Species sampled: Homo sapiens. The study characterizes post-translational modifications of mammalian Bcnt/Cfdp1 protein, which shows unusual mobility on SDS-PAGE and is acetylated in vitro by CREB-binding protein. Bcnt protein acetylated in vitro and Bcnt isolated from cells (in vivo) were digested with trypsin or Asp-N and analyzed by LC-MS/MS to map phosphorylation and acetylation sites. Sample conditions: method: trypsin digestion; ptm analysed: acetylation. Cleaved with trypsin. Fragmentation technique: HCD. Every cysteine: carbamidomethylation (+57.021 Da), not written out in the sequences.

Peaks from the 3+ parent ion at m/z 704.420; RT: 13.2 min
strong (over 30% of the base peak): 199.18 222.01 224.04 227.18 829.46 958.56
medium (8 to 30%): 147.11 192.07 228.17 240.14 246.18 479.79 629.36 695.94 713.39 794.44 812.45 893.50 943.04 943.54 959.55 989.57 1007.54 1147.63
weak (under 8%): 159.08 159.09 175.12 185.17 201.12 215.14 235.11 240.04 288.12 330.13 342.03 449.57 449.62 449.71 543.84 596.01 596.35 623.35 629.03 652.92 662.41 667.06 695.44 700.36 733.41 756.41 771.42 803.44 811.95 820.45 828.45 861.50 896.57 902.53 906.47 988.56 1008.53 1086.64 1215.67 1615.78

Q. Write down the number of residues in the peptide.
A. Residues: 18.

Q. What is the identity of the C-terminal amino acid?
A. Lysine, symbol K.

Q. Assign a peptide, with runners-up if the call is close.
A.
* LLVKAEELEKPKETEKVK, 99%

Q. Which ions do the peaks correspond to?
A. 147.11 [y(1)]; 199.18 [a(2)]; 227.18 [b(2)]; 228.17 [y(2)-H2O]; 246.18 [y(2)]; 330.13 [AEE internal]; 479.79 [y(8)++]; 543.84 [y(9)++]; 596.01 [y(15)+++]; 596.35 [y(15)+++ isotope]; 629.03 [y(16)+++]; 629.36 [y(16)+++ isotope]; 713.39 [PKETEK internal]; 733.41 [y(6)]; 820.45 [y(14)-H2O++]; 829.46 [y(14)++]; 861.50 [y(7)]; 893.50 [y(15)++]; 943.04 [y(16)++]; 943.54 [y(16)++ isotope]; 958.56 [y(8)]; 1086.64 [y(9)]